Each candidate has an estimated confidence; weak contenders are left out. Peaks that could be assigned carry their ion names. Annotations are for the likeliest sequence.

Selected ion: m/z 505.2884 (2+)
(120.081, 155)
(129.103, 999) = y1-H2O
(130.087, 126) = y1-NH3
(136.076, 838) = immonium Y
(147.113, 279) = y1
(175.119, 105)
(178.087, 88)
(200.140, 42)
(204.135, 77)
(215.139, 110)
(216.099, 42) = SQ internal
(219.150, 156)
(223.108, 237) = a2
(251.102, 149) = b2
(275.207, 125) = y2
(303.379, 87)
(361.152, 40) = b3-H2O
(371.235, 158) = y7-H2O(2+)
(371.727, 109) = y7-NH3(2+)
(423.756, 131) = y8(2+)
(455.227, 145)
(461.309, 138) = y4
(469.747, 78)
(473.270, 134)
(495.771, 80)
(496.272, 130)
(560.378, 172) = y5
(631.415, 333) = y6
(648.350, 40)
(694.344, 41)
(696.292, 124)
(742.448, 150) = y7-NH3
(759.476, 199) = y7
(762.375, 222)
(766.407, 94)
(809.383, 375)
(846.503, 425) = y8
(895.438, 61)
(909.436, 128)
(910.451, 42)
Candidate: YSQAVSVKK (0.99)
Chemical formula: C45H76N12O14
Precursor error: +1.8 ppm
Matched intensity: 65%
Bond coverage: 7 of 8
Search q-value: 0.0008
Order taken from the database: S6-V7

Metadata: Proteins were subjected to digestion with trypsin. Precursors were fragmented using HCD.